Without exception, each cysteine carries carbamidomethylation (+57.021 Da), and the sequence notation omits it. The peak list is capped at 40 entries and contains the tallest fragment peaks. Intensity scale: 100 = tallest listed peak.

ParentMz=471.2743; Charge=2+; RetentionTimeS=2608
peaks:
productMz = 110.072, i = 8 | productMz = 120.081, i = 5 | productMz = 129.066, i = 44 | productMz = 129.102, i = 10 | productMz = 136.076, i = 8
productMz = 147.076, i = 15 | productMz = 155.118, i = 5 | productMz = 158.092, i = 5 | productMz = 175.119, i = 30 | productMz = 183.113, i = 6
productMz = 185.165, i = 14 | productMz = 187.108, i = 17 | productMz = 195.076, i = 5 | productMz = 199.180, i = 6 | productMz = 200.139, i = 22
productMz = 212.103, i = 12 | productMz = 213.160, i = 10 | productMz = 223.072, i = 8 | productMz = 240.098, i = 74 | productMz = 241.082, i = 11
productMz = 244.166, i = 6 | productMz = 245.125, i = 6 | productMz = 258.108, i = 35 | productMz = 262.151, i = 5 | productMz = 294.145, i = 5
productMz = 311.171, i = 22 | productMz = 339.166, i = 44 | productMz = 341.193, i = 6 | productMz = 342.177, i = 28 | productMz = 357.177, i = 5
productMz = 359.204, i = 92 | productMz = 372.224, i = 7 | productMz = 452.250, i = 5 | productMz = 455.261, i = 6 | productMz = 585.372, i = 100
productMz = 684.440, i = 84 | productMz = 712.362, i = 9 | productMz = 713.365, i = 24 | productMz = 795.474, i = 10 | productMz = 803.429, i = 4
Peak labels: 175.119 is y1 +R; 262.151 is y2 +S; 359.204 is y3 +P; 585.372 is y5 +IL; 684.440 is y6 +V; 258.108 is b2 +EQ; 357.177 is b3 +V; 158.092 is y1-NH3; 245.125 is y2-NH3; 341.193 is y3-H2O; 342.177 is y3-NH3; 455.261 is y4-NH3; 795.474 is y7-NH3; 240.098 is b2-H2O; 241.082 is b2-NH3; 339.166 is b3-H2O; 452.250 is b4-H2O; 185.165 is int. VI-CO; 213.160 is int. VI
Peptide call: EQVILPSR
ID confidence: high, 99%
Also possible: none
Mods: none
Chemical formula: C41H72N12O13
Calculated monoisotopic mass: 940.5342 Da
Precursor mass error: -0.1 ppm
Share of listed intensity explained: 70%
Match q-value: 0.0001
From protein: Cupin type-1 domain-containing protein (LOC101267490, A0A3Q7FJD7)
Protein positions: 445-452
Protein's organism: Solanum lycopersicum
Precursor neutral mass: 940.534 Da

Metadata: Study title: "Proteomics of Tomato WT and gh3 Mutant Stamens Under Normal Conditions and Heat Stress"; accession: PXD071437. The biological material was derived from Solanum lycopersicum. Sample conditions: strain: Micro-Tom; material: stamens from 10 mm floral buds. The enzyme used for digestion was trypsin. The spectra were recorded on Q Exactive.